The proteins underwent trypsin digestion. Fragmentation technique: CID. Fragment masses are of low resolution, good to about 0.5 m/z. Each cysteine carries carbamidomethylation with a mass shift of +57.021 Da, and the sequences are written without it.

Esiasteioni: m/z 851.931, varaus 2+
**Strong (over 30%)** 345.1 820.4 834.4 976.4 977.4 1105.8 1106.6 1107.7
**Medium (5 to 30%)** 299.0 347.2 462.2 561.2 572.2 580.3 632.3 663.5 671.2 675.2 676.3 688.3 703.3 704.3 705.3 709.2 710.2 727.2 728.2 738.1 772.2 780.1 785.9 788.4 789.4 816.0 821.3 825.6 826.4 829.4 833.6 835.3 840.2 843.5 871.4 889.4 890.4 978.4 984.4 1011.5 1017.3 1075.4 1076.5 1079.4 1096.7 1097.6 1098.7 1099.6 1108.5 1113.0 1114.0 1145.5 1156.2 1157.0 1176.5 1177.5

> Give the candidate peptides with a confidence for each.
YYAETVSTLNDVLSK
Reliability: 99%

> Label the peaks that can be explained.
976.4 = y9, 977.4 = y9 M+1, 675.2 = y6, 727.2 = b6, 709.2 = b6-H2O, 788.4 = y7, 889.4 = y8, 1075.4 = y10, 1176.5 = y11, 728.2 = b6 M+1, 676.3 = y6 M+1, 789.4 = y7 M+1, 561.2 = y5, 871.4 = y8-H2O, 299.0 = a2, 1177.5 = y11 M+1, 347.2 = y3, 890.4 = y8 M+1

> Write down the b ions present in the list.
b6.

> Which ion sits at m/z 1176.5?
The peak at m/z 1176.5 belongs to y11, i.e. the last 11 residues (TVSTLNDVLSK), charge 1+.

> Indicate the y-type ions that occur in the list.
y3, y5, y6, y7, y8, y9, y10 and y11.